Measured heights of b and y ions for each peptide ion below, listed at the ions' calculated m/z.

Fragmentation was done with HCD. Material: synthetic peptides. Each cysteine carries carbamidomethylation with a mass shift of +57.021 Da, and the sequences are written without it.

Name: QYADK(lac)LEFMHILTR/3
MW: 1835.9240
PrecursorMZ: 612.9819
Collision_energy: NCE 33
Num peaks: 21
175.12 50 y1
276.17 17 y2
292.13 21 b2
320.20 53 y5 2+
363.17 11 b3
385.72 10 y6 2+
389.25 67 y3
459.25 27 y7 2+
478.19 6 b4
502.33 79 y4
523.78 26 y8 2+
580.32 35 y9 2+
639.39 100 y5
680.38 19 y10 2+
737.89 22 y11 2+
770.43 61 y6
773.41 26 y12 2+
917.50 78 y7
1046.55 85 y8
1159.63 39 y9
1359.75 3 y10

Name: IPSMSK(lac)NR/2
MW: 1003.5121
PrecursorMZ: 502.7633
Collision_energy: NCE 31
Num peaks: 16
175.12 9 y1
211.14 7 b2
288.66 1 y4 2+
289.16 2 y2
298.18 2 b3
354.18 2 y5 2+
397.69 1 y6 2+
429.22 1 b4
446.22 100 y7 2+
489.28 6 y3
576.31 15 y4
707.35 18 y5
716.36 1 b6
794.38 43 y6
830.41 1 b7
891.44 28 y7

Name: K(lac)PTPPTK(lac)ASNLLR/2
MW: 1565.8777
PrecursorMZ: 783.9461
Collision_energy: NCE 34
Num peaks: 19
175.12 31 y1
288.20 3 y2
298.18 29 b2
399.22 44 b3
437.26 1 y7 2+
487.79 1 y8 2+
496.28 3 b4
536.31 13 y9 2+
584.84 100 y10 2+
602.36 4 y5
635.36 5 y11 2+
673.40 9 y6
683.89 1 y12 2+
873.52 6 y7
974.56 8 y8
1071.62 42 y9
1168.67 92 y10
1269.72 23 y11
1366.77 10 y12

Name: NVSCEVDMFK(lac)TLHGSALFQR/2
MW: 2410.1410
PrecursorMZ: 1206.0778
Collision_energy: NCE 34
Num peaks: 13
175.12 43 y1
214.12 40 b2
303.18 17 y2
450.25 12 y3
721.40 15 y6
778.42 71 y7
915.48 100 y8
1028.56 46 y9
1129.61 63 y10
1329.73 45 y11
1476.80 35 y12
1607.84 25 y13
1722.86 34 y14

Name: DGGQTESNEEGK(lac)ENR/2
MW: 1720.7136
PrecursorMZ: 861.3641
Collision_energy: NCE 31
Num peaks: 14
175.12 22 y1
230.08 100 b3
289.16 4 y2
358.14 6 b4
418.20 2 y3
459.18 13 b5
618.32 2 y4
675.34 18 y5
804.38 10 y6
933.43 25 y7
1047.47 8 y8
1134.50 30 y9
1263.54 11 y10
1364.59 13 y11

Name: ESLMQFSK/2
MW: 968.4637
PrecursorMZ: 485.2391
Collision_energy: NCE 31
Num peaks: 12
147.11 52 y1
217.08 15 b2
234.14 54 y2
320.66 4 y5 2+
330.17 4 b3
377.20 8 y6 2+
381.21 77 y3
509.27 66 y4
640.31 100 y5
753.40 31 y6
823.37 1 b7
840.43 16 y7

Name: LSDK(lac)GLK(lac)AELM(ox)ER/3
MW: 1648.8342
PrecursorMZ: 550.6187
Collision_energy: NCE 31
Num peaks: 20
175.12 100 y1
201.12 26 b2
226.10 2 y3 2+
304.16 7 y2
316.15 4 b3
443.75 1 b7 2+
451.20 8 y3
479.27 31 b8 2+
482.74 3 y7 2+
516.27 4 b4
564.28 8 y4
567.79 2 y9 2+
667.85 63 y10 2+
686.37 15 b6
693.32 12 y5
738.37 1 b12 2+
764.36 25 y6
886.49 5 b7
957.53 87 b8
964.48 2 y7

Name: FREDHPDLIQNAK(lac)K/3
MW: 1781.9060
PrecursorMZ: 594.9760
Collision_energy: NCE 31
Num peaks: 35
147.11 32 y1
304.18 3 b2
330.69 1 y5 2+
343.16 18 b5 2+
347.23 26 y2
387.23 1 y6 2+
391.68 3 b6 2+
418.27 12 y3
433.22 4 b3
449.20 100 b7 2+
505.74 45 b8 2+
532.31 29 y4
548.25 55 b4
549.81 45 y9 2+
562.28 12 b9 2+
618.34 3 y10 2+
626.31 15 b10 2+
660.37 39 y5
683.33 12 b11 2+
685.31 96 b5
718.85 16 b12 2+
740.38 2 y12 2+
773.45 23 y6
782.36 1 b6
818.43 1 y13 2+
818.91 2 b13 2+
886.54 21 y7
897.38 7 b7
1001.56 13 y8
1010.47 4 b8
1098.62 7 y9
1123.55 5 b9
1251.61 1 b10
1365.65 1 b11
1436.69 1 b12

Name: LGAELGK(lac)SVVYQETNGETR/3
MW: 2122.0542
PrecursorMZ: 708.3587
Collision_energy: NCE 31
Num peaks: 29
171.11 30 b2
175.12 53 y1
242.15 11 b3
276.17 40 y2
339.16 6 y6 2+
371.19 43 b4
414.73 4 b8 2+
462.23 38 y4
464.26 10 b9 2+
484.28 14 b5
513.80 7 b10 2+
549.25 4 y9 2+
576.27 32 y5
648.31 6 y11 2+
677.32 99 y6
691.83 2 y12 2+
741.41 17 b7
806.36 100 y7
820.40 3 y14 2+
828.45 11 b8
924.45 6 b17 2+
927.51 13 b9
934.42 57 y8
1026.58 26 b10
1097.49 55 y9
1189.65 1 b11
1196.55 12 y10
1295.62 3 y11
1382.65 3 y12